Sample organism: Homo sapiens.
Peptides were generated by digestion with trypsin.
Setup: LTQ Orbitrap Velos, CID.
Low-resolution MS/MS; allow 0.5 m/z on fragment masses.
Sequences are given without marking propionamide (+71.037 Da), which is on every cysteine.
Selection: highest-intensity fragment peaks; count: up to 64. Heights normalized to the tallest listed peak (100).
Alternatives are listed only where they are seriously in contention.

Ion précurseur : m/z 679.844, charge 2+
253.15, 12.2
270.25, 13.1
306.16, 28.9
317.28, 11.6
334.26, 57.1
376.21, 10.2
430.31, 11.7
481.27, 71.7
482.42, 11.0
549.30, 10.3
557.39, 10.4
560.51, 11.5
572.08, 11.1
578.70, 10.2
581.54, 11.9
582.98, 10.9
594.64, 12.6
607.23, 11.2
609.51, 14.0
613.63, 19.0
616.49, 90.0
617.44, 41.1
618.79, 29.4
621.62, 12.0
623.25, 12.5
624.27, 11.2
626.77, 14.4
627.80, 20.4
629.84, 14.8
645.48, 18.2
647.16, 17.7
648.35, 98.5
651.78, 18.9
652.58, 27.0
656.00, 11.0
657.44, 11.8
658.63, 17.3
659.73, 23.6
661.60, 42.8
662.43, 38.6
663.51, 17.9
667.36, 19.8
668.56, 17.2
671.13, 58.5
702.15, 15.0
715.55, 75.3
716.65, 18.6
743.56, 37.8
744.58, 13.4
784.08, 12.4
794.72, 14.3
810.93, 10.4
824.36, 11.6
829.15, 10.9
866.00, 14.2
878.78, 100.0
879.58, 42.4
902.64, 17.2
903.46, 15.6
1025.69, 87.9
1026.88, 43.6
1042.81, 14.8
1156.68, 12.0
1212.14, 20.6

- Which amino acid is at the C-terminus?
  Lysine (K).

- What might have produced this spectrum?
  M[+15.9949]WFYVGEIIGK
Est. probability: 98%

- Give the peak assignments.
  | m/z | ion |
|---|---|
| 306.16 | a(2) |
| 317.28 | y(3) |
| 334.26 | b(2) |
| 430.31 | y(4) |
| 481.27 | b(3) |
| 482.42 | b(3) iso1 |
| 616.49 | y(6) |
| 617.44 | y(6) iso1 |
| 671.13 | precursor-H2O++ |
| 715.55 | y(7) |
| 716.65 | y(7) iso1 |
| 743.56 | b(5) |
| 744.58 | b(5) iso1 |
| 878.78 | y(8) |
| 879.58 | y(8) iso1 |
| 1025.69 | y(9) |
| 1026.88 | y(9) iso1 |

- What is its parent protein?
  ATP synthase F(0) complex subunit g, mitochondrial (ATP5MG, O75964), residues 85 to 95.

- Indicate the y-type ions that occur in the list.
  y3, y4, y6, y7, y8 and y9.

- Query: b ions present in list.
  b2, b3 and b5.

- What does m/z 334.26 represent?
  The peak at m/z 334.26 belongs to b(2), i.e. the first 2 residues (MW), charge 1+.